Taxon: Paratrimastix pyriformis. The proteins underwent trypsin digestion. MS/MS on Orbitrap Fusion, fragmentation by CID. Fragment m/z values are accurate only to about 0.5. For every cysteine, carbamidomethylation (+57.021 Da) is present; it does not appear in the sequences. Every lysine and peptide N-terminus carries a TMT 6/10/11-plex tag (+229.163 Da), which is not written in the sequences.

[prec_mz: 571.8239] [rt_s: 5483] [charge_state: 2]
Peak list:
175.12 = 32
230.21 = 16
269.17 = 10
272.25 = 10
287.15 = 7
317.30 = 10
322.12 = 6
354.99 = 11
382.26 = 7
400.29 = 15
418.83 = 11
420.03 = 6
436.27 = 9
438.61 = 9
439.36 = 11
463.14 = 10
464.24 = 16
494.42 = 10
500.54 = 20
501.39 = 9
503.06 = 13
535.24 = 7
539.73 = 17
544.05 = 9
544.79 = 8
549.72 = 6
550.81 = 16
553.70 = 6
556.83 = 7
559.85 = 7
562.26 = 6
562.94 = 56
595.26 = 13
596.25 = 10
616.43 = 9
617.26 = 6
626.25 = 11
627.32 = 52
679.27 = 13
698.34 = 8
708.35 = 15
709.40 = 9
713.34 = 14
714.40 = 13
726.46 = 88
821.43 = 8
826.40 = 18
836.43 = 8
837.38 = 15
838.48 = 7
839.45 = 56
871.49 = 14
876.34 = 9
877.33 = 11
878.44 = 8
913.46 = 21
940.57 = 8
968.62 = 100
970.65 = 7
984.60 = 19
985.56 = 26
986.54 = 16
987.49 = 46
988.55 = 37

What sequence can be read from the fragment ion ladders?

The precursor at m/z 571.8239 with charge 2+ has a neutral mass of 1141.633 Da.

y series | from C-terminus | start H2O + H+ (19.018):
y1 175.12: +156.10 = R
y ion 679.27: +504.15 = perhaps F + K(+229.16), or K(+229.16) + M(+15.99) (order unknown)
y ion 826.40: +147.13 = F
The gap from the last y ion to the whole peptide (MH+) is 316.24, which corresponds to S with the terminal +229.16

b series from the N-terminal end, starting value H+ (1.007):
b1 317.30: +316.29 = S with the terminal +229.16
b2 464.24: +146.94 = F
b3 627.32: +163.08 = Y
b4 726.46: +99.14 = V
b5 839.45: +112.99 = L/I
b6 968.62: +129.17 = E
MH+ minus water minus the last b ion: 156.01 = R

Result: SFYVLER, 1141.633 Da (calculated). Note that the steps do not separate L from I.

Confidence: firm
Matched peaks: 175.12 [y1]; 679.27 [y5]; 826.40 [y6]; 317.30 [b1]; 464.24 [b2]; 627.32 [b3]; 726.46 [b4]; 839.45 [b5]; 968.62 [b6]; 287.15 [y2-NH3]; 708.35 [b4-H2O]; 821.43 [b5-H2O]; 436.27 [a2]; 698.34 [a4]; 940.57 [a6]; 562.94 [prec-H2O++]; 709.40 [b4-H2O isotope]